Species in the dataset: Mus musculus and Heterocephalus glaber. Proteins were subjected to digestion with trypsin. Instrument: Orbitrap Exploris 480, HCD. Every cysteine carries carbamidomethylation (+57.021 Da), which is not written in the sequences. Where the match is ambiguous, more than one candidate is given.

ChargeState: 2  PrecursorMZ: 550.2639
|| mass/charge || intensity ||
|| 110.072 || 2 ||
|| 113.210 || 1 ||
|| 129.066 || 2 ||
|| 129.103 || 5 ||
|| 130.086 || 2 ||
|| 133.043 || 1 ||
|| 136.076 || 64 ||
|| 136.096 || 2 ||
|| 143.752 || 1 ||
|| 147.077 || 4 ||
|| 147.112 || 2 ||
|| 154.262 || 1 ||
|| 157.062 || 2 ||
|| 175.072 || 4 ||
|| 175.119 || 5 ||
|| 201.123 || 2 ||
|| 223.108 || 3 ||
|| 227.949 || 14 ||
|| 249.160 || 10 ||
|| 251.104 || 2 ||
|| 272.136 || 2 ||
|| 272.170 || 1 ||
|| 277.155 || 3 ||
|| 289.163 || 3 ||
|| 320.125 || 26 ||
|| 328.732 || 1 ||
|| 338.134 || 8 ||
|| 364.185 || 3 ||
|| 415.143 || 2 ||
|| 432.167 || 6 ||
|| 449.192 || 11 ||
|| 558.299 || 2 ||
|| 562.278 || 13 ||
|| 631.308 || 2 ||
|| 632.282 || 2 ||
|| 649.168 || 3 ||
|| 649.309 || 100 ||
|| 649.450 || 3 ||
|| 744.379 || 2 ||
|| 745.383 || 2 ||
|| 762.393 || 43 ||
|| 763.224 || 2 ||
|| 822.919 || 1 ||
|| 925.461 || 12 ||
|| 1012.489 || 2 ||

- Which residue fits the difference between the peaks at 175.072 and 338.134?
  Taking the difference yields 163.062, in agreement with tyrosine (Y), residue mass 163.063.

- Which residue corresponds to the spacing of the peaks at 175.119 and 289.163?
  Here the gap is 114.044, a match for asparagine (N) with its residue mass of 114.043.

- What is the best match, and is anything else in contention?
  1. SSYISICNR (prob. 99%)

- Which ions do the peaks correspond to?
  133.04: imm(C(cam)), 136.08: imm(Y), 147.08: a2, 157.06: b2-H2O, 175.07: b2, 175.12: y1, 201.12: int(IS), 223.11: int(SY-CO), 249.16: int(YI-CO), 251.10: int(SY), 272.14: y2-NH3, 277.16: int(YI), 289.16: y2, 320.13: b3-H2O, 338.13: b3, 364.19: int(SYI), 432.17: y3-NH3, 449.19: y3, 562.28: y4, 631.31: y5-H2O, 632.28: y5-NH3, 649.31: y5, 744.38: y6-H2O, 762.39: y6, 925.46: y7, 1012.49: y8

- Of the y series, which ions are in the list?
  y1, y2, y3, y4, y5, y6, y7 and y8.

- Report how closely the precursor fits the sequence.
  Since the calculated m/z is 550.2637, the error works out to +0.4 ppm.

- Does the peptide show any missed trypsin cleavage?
  No, none.

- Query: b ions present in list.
  b2 and b3.